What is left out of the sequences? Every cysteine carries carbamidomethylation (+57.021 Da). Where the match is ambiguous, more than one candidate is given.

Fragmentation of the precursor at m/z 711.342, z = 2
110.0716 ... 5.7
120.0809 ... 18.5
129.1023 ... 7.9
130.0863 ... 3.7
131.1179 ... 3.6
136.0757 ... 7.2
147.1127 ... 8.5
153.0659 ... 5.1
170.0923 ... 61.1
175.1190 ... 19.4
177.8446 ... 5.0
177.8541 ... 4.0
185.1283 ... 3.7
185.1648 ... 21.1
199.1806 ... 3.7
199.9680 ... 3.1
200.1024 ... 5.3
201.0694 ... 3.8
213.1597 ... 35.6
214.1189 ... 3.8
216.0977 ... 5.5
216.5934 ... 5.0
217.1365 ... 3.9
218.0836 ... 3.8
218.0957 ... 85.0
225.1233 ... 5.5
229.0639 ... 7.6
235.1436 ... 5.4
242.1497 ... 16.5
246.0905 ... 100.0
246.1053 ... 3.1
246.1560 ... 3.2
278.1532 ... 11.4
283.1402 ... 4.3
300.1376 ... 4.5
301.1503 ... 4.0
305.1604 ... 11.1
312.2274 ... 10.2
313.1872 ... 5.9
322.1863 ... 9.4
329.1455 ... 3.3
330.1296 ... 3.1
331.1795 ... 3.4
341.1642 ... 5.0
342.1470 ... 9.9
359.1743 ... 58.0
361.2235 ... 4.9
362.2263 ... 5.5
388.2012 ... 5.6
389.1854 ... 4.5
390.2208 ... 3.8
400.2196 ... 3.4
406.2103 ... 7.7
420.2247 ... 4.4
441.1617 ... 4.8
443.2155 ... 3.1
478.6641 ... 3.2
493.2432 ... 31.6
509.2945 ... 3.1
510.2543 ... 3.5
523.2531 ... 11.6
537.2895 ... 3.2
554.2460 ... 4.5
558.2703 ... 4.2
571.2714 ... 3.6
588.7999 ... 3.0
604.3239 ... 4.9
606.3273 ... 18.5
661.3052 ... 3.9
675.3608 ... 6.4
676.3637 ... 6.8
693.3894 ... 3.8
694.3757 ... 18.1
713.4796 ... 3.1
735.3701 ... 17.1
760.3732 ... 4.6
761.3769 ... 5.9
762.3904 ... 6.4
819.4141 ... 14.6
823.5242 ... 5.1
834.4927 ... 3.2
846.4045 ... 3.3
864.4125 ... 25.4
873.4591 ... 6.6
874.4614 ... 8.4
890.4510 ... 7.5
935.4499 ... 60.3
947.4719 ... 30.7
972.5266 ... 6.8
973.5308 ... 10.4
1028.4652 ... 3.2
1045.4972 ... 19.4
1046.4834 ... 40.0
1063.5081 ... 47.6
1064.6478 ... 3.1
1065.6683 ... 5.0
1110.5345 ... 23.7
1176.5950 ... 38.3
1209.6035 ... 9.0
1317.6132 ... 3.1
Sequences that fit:
1. NMIQAEELSQMK: 99%
Mods: none
Elemental formula: C58H100N16O21S2
Theoretical neutral mass: 1420.6690 Da
Backbone bonds with an ion: 10 of 11
Protein match: phosphoglycerate dehydrogenase (A0A0F7SJS4)
Protein positions: 307-318
Observed mass: 1420.669 Da
Order taken from the database: N1-M2
Marked peaks: y1-18 129.1023 | y1-17 130.0863 | y1 147.1127 | internal QA 200.1024 | internal SQ 216.0977 | a2 218.0957 | b2-17 229.0639 | internal IQ 242.1497 | b2 246.0905 | y2 278.1532 | internal IQA 313.1872 | internal QAE 329.1455 | internal AEE 330.1296 | a3 331.1795 | b3-18 341.1642 | b3-17 342.1470 | b3 359.1743 | y3-18 388.2012 | y3-17 389.1854 | y3 406.2103 | internal AEEL 443.2155 | y4 493.2432 | y9-18^2 523.2531 | b5 558.2703 | y10^2 588.7999 | y5 606.3273 | y6 735.3701 | y7-18 846.4045 | y7 864.4125 | y8 935.4499 | y9-18 1045.4972 | y9-17 1046.4834 | y9 1063.5081 | y10 1176.5950
Apparently also in the isolation window: IVVYGAGSAGMGIAR, charge 2, m/z 711.38; its peaks: y1 175.1190 | b2 213.1597 | y2 246.1560 | b3 312.2274 | y6 604.3239 | y7 675.3608 | y8 762.3904 | y9 819.4141 | y10 890.4510 | y11 947.4719 | y12 1110.5345 | y13 1209.6035

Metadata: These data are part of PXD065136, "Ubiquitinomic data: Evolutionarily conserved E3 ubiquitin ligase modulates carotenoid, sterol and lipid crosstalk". Sample origin: Phaffia rhodozyma. Sample details: strain: CBS 6938; genotype: wild type; material: cells; time: 12 h culture; extract: K-ε-GG ubiquitin remnant peptide enrichment. The proteins had been digested by trypsin. Precursors were fragmented using HCD; instrument: Q Exactive HF-X.